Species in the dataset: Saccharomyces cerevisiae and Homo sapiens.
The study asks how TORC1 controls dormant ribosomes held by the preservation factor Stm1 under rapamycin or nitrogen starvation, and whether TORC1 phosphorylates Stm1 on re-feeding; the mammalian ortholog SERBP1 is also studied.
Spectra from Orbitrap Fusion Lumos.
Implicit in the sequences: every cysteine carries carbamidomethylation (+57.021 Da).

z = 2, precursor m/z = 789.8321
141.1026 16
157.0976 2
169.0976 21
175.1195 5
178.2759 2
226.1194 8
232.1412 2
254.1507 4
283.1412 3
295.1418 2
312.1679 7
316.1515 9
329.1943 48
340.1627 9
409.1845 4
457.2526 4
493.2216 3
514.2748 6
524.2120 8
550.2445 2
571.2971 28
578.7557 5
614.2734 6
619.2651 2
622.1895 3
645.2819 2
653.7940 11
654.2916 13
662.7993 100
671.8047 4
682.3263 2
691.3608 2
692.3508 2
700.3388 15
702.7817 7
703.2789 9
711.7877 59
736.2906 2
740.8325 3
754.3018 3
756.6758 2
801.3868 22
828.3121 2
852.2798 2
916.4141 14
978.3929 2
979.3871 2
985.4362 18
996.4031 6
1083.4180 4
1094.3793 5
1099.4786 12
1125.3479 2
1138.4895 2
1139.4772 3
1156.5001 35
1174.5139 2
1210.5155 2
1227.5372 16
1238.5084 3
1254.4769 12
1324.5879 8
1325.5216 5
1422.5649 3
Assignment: GVPAGNS[Phospho]DTEGGQPGR (secure)
Calculated monoisotopic mass: 1577.6471 Da
Precursor error: +1.6 ppm
Share of listed intensity explained: 84%
Bond coverage: 13 of 15
Residues whose order the peaks leave open: G1-V2, G5-N6
Fragment matches:
internal PA-CO 141.1026
b2 157.0976
internal PA 169.0976
y1 175.1195
internal QP 226.1194
y2 232.1412
b3 254.1507
internal GQP 283.1412
y3-NH3 312.1679
y3 329.1943
internal PAGN 340.1627
y4 457.2526
y10-H3PO4²⁺ 493.2216
y5 514.2748
y11-H3PO4²⁺ 550.2445
y6 571.2971
y12-H3PO4²⁺ 578.7557
y13-H3PO4²⁺ 614.2734
internal PAGNS[Phospho]D 622.1895
y14-H3PO4²⁺ 662.7993
y7-H2O 682.3263
y7 700.3388
y14-H2O²⁺ 702.7817
y14-NH3²⁺ 703.2789
y14²⁺ 711.7877
y8 801.3868
y9 916.4141
y10-H3PO4 985.4362
y10 1083.4180
y11-H3PO4 1099.4786
y12-H3PO4 1156.5001
y13-H3PO4 1227.5372
y12 1254.4769
y14-H3PO4 1324.5879
y13 1325.5216
y14 1422.5649